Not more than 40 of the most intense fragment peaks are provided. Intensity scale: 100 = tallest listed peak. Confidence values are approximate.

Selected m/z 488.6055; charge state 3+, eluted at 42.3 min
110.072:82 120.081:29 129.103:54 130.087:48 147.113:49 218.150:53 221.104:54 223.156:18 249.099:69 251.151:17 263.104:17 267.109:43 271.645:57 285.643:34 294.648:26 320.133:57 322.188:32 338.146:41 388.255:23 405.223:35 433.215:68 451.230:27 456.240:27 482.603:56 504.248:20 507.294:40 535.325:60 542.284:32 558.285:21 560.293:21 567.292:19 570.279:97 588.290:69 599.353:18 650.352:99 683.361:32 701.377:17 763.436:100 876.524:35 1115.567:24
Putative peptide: Q[Deamidated]HAIHIIDFGLAK
Conf.: secure
Not ruled out: -
Theoretical neutral mass: 1462.7932 Da
Mass error: +1.0 ppm
Bonds covered: 11 of 12
Protein match: Casein kinase I isoform gamma-2 (CSNK1G2, P78368)
Residues: 181-193
Taxon: Homo sapiens
Observed mass: 1462.795 Da
Order not shown by the fragments: Q1-H2
Peak annotations: 110.072 imm(H), 120.081 imm(F), 129.103 y1-H2O, 130.087 y1-NH3, 147.113 y1, 218.150 y2, 223.156 internal IH-CO, 249.099 b2-H2O, 251.151 internal IH, 263.104 internal DF, 267.109 b2, 285.643 b5-H2O^2+, 294.648 b5^2+, 320.133 b3-H2O, 322.188 internal HAI, 338.146 b3, 388.255 y4, 451.230 b4, 456.240 b8-H2O^2+, 482.603 prec-H2O^3+, 507.294 y9^2+, 535.325 y5, 558.285 b10-H2O^2+, 560.293 a5, 567.292 b10^2+, 570.279 b5-H2O, 588.290 b5, 599.353 y11^2+, 650.352 y6, 683.361 b6-H2O, 701.377 b6, 763.436 y7, 876.524 y8, 1115.567 b10-H2O

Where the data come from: The sample was prepared from Homo sapiens. Digested with trypsin. Ions fragmented via HCD.